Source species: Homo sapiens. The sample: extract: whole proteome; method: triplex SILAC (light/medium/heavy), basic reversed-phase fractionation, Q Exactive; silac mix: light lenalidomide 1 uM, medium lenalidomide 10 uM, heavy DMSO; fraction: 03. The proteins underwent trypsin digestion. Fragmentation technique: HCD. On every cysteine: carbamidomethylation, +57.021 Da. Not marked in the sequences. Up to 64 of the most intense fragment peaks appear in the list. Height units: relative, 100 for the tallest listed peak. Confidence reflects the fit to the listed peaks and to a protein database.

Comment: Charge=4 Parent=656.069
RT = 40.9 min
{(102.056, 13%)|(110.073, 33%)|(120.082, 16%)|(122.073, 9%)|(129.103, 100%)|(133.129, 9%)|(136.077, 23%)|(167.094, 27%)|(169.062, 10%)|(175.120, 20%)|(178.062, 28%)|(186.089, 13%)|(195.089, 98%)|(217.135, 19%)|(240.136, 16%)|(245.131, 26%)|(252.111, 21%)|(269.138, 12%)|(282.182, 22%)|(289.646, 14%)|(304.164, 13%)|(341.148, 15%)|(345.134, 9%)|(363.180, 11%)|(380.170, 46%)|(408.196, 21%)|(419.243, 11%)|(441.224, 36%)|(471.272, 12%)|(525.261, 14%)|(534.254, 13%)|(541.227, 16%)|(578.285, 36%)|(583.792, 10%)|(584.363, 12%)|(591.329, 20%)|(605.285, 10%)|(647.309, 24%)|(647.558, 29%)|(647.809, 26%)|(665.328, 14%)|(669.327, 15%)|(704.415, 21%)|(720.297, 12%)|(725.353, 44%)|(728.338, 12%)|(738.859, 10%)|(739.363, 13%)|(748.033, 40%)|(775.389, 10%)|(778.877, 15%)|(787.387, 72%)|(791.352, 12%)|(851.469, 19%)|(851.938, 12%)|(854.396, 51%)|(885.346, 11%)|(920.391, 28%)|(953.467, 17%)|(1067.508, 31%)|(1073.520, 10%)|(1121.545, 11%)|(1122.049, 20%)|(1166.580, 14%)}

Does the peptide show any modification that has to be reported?
No modifications to list.

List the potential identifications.
GHGQPGADAEKPFYVNVEFHHER - 99%

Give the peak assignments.
175.120 [y1], 304.164 [y2], 441.224 [y3], 578.285 [y4], 289.646 [y4++], 725.353 [y5], 363.180 [y5++], 854.396 [y6], 953.467 [y7], 1067.508 [y8], 534.254 [y8++], 1166.580 [y9], 583.792 [y9++], 665.328 [y10++], 738.859 [y11++], 787.387 [y12++], 525.261 [y12+++], 1121.545 [y19++], 748.033 [y19+++], 195.089 [b2], 252.111 [b3], 380.170 [b4], 605.285 [b7], 791.352 [b9], 920.391 [b10], 728.338 [b14++], 778.877 [y12-NH3++], 167.094 [a2], 186.089 [int. GQ], 217.135 [int. PF-CO], 245.131 [int. PF], 341.148 [int. PGAD], 408.196 [int. PFY], 541.227 [int. PGADAE], 102.056 [imm E], 110.073 [imm H], 120.082 [imm F], 136.077 [imm Y], 739.363 [y11++ iso1], 1122.049 [y19++ iso1]

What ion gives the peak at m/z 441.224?
It is y3 at m/z 441.224: the last 3 residues (HER), charge 1+.